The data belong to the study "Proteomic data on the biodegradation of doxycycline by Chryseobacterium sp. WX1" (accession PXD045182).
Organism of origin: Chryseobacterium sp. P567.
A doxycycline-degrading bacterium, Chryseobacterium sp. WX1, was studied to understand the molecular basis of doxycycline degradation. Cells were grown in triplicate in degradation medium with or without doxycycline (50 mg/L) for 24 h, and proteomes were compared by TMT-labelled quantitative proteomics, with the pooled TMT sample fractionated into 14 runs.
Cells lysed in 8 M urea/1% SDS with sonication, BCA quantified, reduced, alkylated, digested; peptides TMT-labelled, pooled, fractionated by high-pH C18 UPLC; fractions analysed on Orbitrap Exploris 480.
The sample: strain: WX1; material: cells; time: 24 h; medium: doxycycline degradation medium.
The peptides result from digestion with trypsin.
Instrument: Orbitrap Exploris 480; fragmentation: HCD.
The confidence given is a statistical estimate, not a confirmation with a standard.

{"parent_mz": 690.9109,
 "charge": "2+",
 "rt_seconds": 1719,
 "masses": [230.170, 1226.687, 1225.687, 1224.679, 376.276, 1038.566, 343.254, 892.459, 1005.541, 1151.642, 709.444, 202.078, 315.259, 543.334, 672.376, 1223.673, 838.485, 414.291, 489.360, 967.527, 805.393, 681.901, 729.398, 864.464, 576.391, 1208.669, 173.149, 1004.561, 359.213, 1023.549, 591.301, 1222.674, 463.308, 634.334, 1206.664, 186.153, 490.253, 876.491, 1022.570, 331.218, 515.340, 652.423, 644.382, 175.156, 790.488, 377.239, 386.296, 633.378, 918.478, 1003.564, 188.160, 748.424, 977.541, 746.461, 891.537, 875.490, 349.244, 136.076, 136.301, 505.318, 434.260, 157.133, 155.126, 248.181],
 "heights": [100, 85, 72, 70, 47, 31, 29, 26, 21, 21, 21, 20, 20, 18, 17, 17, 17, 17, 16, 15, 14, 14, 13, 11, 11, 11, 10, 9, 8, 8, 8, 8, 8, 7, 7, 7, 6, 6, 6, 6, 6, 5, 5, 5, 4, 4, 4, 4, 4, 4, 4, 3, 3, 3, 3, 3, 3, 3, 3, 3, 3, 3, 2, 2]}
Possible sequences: {"(+229.16)-LAEEGYIK(+229.16)": "99%"}
Modifications: a TMT 6/10/11-plex tag on the N-terminus and a TMT 6/10/11-plex tag on K8; Chemical formula: C58[13C]8H107N11[15N]2O18; Bonds covered: 7 of 7; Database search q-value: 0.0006; Stretches of unproven order: none
Peak annotations: 136.08 imm(Y), 230.17 whole tag, 315.26 a(1), 343.25 b(1), 376.28 y(1), 386.30 a(2), 414.29 b(2), 489.36 y(2), 515.34 a(3), 543.33 b(3), 644.38 a(4), 652.42 y(3), 672.38 b(4), 681.90 prec-H2O²⁺, 709.44 y(4), 729.40 b(5), 838.49 y(5), 864.46 a(6), 892.46 b(6), 967.53 y(6), 1005.54 b(7), 1038.57 y(7)